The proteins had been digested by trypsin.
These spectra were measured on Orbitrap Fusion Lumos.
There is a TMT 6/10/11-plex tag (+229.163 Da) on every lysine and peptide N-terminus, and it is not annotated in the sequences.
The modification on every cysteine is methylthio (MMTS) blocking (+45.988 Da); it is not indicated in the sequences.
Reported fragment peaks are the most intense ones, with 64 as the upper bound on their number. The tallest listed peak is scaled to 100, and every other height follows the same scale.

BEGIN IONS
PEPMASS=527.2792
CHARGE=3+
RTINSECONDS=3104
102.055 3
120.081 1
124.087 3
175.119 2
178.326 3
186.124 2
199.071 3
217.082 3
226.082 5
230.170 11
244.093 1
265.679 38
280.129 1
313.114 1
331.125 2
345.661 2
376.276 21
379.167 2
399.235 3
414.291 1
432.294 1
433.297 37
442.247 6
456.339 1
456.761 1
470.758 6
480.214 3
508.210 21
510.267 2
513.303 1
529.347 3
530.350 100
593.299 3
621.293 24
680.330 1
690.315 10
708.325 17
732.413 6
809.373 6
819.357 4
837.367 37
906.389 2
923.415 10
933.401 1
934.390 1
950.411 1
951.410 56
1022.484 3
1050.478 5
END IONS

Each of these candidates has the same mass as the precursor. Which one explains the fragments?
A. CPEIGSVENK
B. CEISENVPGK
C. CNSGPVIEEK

Result: B, CEISENVPGK.

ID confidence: 99%
Fragment ions:
102.055 imm. E
199.071 int(SE-H2O)
217.082 int(SE)
226.082 int(EN-H2O)
230.170 cleaved tag
244.093 int(EN)
265.679 y3++
313.114 int(SEN-H2O)
331.125 int(SEN)
376.276 y1
379.167 b1
433.297 y2
480.214 a2
508.210 b2
530.350 y3
593.299 a3
621.293 b3
680.330 a4
690.315 b4-H2O
708.325 b4
809.373 a5
819.357 b5-H2O
837.367 b5
923.415 a6
933.401 b6-H2O
934.390 b6-NH3
951.410 b6
1022.484 a7
1050.478 b7